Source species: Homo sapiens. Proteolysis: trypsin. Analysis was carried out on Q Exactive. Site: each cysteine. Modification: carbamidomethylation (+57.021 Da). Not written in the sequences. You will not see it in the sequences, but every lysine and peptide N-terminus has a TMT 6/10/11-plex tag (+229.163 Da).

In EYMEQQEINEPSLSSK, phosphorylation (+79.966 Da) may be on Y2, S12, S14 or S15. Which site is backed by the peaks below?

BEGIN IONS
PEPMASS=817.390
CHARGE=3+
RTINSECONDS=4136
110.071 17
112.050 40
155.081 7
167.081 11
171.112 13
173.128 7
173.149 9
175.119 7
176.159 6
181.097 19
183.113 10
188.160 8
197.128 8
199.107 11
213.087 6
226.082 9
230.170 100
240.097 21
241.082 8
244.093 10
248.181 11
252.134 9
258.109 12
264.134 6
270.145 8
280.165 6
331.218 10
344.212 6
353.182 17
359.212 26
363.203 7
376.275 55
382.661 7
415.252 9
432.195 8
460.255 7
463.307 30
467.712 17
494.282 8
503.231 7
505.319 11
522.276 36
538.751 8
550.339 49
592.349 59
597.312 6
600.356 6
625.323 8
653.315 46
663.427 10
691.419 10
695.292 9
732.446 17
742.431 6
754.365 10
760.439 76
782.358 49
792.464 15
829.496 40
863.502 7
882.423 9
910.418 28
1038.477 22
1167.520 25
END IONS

The site of modification is S12; the peptide is EYMEQQEINEPS(ph)LSSK. When tested against y3 at 550.339 and y4 at 663.427, the placement at S12 holds and the placement at S14 does not. Checked against y2 at 463.307, y3 at 550.339 and y4 at 663.427: S12 fits, no fit for S15. For b2 at 522.276, b3 at 653.315 and b4 at 782.358, S12 gives a match and placement on Y2 gives none.

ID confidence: firm
Peak identities: cleaved tag (230.170), y1 (376.275), b4 (782.358), y3 (550.339), b3 (653.315), y6-H3PO4 (829.496), b2 (522.276), y2 (463.307), b5 (910.418), b1 (359.212), b7 (1167.520), b6 (1038.477), int. EQ-H2O (240.097), y5-H3PO4 (732.446), int. EQ (258.109), a4 (754.365), y4 (663.427), int. NE (244.093), a1 (331.218), int. NE-H2O (226.082), a5 (882.423), y6-H3PO4(2+) (415.252), a3 (625.323), a2 (494.282)